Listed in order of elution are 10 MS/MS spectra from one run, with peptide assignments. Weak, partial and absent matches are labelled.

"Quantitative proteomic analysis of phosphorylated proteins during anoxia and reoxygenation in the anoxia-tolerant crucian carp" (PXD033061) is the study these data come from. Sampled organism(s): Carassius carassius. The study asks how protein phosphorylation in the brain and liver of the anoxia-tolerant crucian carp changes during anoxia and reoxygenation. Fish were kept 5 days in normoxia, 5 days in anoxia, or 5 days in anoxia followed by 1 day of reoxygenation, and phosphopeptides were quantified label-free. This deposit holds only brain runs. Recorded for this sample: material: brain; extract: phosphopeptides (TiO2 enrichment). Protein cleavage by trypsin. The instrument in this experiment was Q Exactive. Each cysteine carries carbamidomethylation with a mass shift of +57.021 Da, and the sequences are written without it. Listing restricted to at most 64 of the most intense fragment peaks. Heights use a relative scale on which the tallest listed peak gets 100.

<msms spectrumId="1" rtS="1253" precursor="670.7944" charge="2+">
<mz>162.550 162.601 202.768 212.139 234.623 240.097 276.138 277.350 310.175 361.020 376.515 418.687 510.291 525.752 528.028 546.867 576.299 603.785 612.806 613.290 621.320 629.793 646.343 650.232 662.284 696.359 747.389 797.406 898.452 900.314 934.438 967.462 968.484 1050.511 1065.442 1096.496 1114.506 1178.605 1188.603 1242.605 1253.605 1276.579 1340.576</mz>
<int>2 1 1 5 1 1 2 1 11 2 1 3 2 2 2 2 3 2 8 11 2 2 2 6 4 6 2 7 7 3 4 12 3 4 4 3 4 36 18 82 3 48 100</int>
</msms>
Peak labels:
precursor	1340.576
y9-H3PO4	967.462
y2	310.175
y8	898.452
y7	797.406
y6	696.359
b2-CH4SO	212.139
y10-H3PO4	1114.506
precursor-NH3++	662.284
y9	1065.442
b10-H3PO4	1096.496
b8-H2O	900.314
b2	276.138
y5-H2O	621.320
y4	510.291
What it could be:
1) KM(ox)S(ph)TTGESLYK: fairly confident, 95%
Formula: C53H90N13O23PS; Monoisotopic mass: 1339.5731 Da; Matched intensity: 40%; Source protein: DnaJ homolog subfamily C member 5-like isoform X1 (LOC113071145, A0A6P6MUN7)

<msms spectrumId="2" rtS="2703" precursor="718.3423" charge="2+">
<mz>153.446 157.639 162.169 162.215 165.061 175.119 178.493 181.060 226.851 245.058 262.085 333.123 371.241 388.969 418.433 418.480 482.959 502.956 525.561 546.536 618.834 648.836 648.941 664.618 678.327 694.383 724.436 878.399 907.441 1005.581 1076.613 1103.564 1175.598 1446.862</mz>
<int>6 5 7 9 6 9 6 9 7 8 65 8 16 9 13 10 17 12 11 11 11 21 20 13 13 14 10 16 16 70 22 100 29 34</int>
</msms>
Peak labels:
y9	1103.564
y9-H3PO4	1005.581
b2	262.085
y10-H3PO4	1076.613
y3	371.241
y7	907.441
y1	175.119
b3	333.123
b2-NH3	245.058
What it could be:
1) NM(ox)APVLQQS(ph)PVR: fairly confident, 90%
Formula: C57H99N18O21PS; Monoisotopic mass: 1434.6691 Da; Matched intensity: 50%; Source protein: Abl interactor 2-like isoform X1 (LOC113053609, A0A6P6KQE5)

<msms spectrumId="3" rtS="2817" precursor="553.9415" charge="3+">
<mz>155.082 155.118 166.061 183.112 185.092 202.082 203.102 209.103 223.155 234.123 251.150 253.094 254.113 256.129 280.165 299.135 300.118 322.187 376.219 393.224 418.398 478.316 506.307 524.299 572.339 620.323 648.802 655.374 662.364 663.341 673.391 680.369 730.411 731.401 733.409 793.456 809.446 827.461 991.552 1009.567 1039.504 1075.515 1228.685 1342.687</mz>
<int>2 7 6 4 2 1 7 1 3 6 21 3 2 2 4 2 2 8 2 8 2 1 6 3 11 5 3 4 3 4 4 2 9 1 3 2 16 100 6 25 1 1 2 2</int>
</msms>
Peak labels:
b2	251.150
b3	322.187
b4	393.224
y2	203.102
b5	506.307
b11-H3PO4++	524.299
a2	223.155
b7-H2O	662.364
y3-NH3	300.118
y3-H2O	299.135
b7	680.369
y2-H2O	185.092
b8	793.456
a5	478.316
What it could be:
1) IHAALSSLKGS(ph)PTNSP: fairly confident, 95%
Formula: C68H115N20O26P; Monoisotopic mass: 1658.8029 Da; Matched intensity: 22%; Source protein: Tetratricopeptide repeat protein 39B (LOC113065793, A0A6P6M9Y5)

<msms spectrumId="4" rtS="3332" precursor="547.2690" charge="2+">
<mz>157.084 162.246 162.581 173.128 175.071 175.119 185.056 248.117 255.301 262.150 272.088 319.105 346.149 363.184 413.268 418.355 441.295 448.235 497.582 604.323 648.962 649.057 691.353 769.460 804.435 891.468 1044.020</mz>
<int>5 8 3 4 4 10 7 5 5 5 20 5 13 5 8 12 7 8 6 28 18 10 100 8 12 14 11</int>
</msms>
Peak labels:
y6	691.353
y5	604.323
b3-H2O	272.088
y8	891.468
y7	804.435
y1	175.119
y3	448.235
b2-H2O	185.056
a2	175.071
What it could be:
1) DSSLSGVICR: confident, 99%
Formula: C43H76N14O17S; Monoisotopic mass: 1092.5234 Da; Matched intensity: 59%; Source protein: non-specific serine/threonine protein kinase (LOC113083677, A0A6P6NNH1)

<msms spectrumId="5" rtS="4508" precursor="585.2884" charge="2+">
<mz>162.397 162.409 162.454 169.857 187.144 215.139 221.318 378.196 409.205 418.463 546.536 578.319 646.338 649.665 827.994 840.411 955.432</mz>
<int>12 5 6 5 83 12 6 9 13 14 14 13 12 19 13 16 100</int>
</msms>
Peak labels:
y9	955.432
a2	187.144
y8	840.411
y6	578.319
b2	215.139
y4	378.196
What it could be:
1) TLDFDSLSSGK: fairly confident, 90%
Formula: C50H80N12O20; Monoisotopic mass: 1168.5612 Da; Matched intensity: 66%; Source protein: Dihydropyrimidinase-related protein 2 (LOC113109711, A0A6P6Q720)

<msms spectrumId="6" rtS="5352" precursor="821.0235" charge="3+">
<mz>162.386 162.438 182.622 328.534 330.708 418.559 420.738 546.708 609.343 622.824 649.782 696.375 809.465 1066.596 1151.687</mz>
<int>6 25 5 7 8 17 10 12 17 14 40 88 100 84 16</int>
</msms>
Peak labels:
y7	809.465
y6	696.375
y10	1066.596
y5	609.343
What it could be:
1) RS(ph)SAGSLDS(ph)NMEGSIISSPHIR: doubtful, 10%
2) RSS(ph)AGSLDS(ph)NMEGSIISSPHIR: doubtful, 10%
3) RSSAGS(ph)LDS(ph)NMEGSIISSPHIR: doubtful, 10%
4) RS(ph)S(ph)AGSLDSNMEGSIISSPHIR: doubtful, 10%

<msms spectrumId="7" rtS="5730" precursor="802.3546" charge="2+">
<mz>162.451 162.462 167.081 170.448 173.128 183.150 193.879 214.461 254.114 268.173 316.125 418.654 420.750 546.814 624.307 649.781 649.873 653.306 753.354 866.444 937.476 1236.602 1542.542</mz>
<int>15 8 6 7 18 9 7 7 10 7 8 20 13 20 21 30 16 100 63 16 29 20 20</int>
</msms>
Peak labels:
y12-H3PO4++	653.306
y6	753.354
y8	937.476
y5	624.307
y11	1236.602
a2	173.128
y7	866.444
What it could be:
1) TVS(ph)PSDALESNFTR: fairly confident, 85%
Formula: C64H103N18O28P; Monoisotopic mass: 1602.6927 Da; Matched intensity: 57%; Source protein: Autophagy-related protein 13 (atg13, A0A6P6PPE3)

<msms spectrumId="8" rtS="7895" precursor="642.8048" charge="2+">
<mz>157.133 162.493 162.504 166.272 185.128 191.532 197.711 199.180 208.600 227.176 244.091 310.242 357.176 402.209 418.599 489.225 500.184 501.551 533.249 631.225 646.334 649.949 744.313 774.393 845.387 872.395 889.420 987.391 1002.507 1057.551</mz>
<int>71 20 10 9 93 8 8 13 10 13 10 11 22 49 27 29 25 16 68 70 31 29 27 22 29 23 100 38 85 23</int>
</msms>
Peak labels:
y8-H3PO4	889.420
b2	185.128
y9-H3PO4	1002.507
a2	157.133
y5	631.225
y5-H3PO4	533.249
y4-H3PO4	402.209
y8	987.391
y6-H3PO4	646.334
y6	744.313
y4	500.184
int. LDQ	357.176
y7-H3PO4	774.393
int. LL	227.176
int. LL-CO	199.180
int. DQ	244.091
What it could be:
1) ALLDQLMGTS(ph)R: leaning, 75%
2) ALLDQLMGT(ph)SR: doubtful, 20%
Source protein: RNA-binding protein Luc7-like 1 isoform X3 (LOC113092674, A0A6P6NZG6)

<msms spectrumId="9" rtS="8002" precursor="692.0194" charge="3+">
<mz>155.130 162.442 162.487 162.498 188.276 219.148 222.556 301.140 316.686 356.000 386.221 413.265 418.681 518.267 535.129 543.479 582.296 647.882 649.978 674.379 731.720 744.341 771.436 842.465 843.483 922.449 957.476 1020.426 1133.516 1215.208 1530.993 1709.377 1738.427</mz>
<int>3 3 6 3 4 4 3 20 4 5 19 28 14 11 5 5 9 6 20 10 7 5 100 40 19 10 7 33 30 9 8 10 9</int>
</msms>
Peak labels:
y7	771.436
y8	842.465
b8	1020.426
b9	1133.516
y7++	386.221
b9-H3PO4++	518.267
y6	674.379
b8-H3PO4	922.449
b5-H3PO4	582.296
b13++	744.341
What it could be:
1) RLNS(ph)EPWGLVAPSVLAER: fairly confident, 90%
Formula: C89H145N26O29P; Monoisotopic mass: 2073.0408 Da; Matched intensity: 57%

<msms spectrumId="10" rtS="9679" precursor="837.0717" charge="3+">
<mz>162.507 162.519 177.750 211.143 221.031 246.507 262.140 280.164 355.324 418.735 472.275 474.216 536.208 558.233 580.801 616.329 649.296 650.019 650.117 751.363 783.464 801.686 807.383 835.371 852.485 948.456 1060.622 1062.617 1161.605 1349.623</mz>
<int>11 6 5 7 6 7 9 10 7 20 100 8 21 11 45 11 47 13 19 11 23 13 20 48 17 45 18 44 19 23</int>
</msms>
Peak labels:
y4	472.275
b7	835.371
b6	649.296
y10++	580.801
b8	948.456
y10-H3PO4	1062.617
y7	783.464
b12	1349.623
b5	536.208
a7	807.383
y8-H3PO4	852.485
y11++	616.329
y2	262.140
int. PL	211.143
What it could be:
1) (pyro)-QHGTELWLDSQAPLS(ph)PTLPLDK: fairly confident, 90%
Formula: C110H170N27O38P; Monoisotopic mass: 2508.1938 Da; Matched intensity: 71%; Source protein: ADP-ribosylation factor GTPase-activating protein 3 (arfgap3, A0A6P6K177)